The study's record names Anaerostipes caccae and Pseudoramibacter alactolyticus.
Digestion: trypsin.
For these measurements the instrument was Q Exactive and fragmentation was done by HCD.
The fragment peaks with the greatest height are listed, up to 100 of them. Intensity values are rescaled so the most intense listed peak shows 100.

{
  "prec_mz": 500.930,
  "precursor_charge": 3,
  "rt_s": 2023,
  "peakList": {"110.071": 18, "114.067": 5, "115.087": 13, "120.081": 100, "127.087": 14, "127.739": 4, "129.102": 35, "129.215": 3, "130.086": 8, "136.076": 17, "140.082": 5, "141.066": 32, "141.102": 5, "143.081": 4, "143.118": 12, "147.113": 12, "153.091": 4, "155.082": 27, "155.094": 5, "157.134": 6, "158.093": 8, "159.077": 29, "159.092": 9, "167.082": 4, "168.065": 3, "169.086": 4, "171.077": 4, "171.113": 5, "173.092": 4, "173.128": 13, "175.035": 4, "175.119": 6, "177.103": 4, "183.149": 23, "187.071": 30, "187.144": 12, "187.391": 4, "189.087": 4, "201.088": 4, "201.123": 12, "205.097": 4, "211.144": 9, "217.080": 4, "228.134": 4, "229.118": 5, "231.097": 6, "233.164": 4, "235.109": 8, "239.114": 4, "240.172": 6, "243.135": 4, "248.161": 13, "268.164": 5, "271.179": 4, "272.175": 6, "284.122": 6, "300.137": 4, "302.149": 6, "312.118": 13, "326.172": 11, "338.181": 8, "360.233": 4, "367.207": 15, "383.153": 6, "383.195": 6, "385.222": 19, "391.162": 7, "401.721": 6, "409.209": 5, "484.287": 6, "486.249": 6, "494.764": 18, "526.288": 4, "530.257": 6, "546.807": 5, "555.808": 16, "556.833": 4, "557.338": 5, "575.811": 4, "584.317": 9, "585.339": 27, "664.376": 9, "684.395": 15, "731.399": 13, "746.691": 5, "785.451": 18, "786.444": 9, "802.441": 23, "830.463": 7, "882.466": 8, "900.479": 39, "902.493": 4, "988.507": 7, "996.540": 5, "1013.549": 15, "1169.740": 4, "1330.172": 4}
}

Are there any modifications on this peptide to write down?
No, there is none to report.

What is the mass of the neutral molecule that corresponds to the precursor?
It is 1499.768 Da, since (m/z − 1.00728) × 3 gives that value.

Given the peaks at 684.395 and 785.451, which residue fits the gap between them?
Subtraction gives 101.056, which matches the residue mass of threonine (T) (101.048).

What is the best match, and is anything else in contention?
1) ADFGPLDTVTVHTK: almost certain, 99%

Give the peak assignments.
110.07  H immonium
120.08  F immonium
127.09  internal-GP-CO
129.10  y1-H2O
130.09  y1-NH3
147.11  y1
155.08  internal-GP
159.08  a2
173.13  internal-TV-CO
177.10  internal-FG-CO
183.15  internal-PL-CO
187.07  b2
189.09  internal-DT-CO
201.12  internal-TV
205.10  internal-FG
211.14  internal-PL
217.08  internal-DT
229.12  internal-LD
239.11  internal-HT
248.16  y2
268.16  internal-GPL
302.15  internal-FGP
326.17  internal-PLD
338.18  internal-TVH
367.21  y3-H2O
383.20  internal-GPLD
385.22  y3
391.16  b4
484.29  y4
526.29  internal-PLDTV
546.81  y10-H2O++
555.81  y10++
575.81  y11-NH3++
584.32  y11++
585.34  y5
684.40  y6
785.45  y7
882.47  y8-H2O
900.48  y8
996.54  y9-NH3
1013.55  y9

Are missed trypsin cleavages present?
It has none.

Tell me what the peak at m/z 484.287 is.
Assignment for m/z 484.287: y4, i.e. the last 4 residues (VHTK), charge 1+.

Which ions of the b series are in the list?
b2 and b4.